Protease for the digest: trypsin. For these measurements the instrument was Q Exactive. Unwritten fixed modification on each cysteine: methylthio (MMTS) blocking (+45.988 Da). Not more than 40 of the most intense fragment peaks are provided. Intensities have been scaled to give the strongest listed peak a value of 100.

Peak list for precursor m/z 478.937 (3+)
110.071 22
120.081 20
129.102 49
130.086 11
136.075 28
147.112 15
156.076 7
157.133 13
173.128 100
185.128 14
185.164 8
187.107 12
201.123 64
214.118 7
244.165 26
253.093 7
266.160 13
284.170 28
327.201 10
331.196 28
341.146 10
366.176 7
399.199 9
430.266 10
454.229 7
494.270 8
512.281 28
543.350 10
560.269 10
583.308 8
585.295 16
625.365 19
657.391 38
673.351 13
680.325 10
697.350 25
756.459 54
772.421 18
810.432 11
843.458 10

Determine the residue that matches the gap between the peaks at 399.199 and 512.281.
Gap 113.082: leucine or isoleucine (L/I), residue mass 113.084.

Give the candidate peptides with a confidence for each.
DLKPENLLLDHK 99%

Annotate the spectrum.
110.07	Imm-H
129.10	y1-H2O
130.09	y1-NH3
147.11	y1
201.12	a2
266.16	y2-H2O
284.17	y2
341.15	PEN internal
366.18	LDH internal
399.20	y3
454.23	PENL internal
494.27	y4-H2O
512.28	y4
583.31	b5
625.37	y5
680.33	b6-NH3
697.35	b6
810.43	b7

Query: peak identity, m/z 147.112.
Assignment for m/z 147.112: y1, i.e. the last residue (K), charge 1+.

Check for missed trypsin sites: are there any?
None.

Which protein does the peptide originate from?
Serine/threonine-protein kinase GIN4 (GIN4, Q12263), residues 156 to 167.

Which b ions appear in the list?
b5, b6 and b7.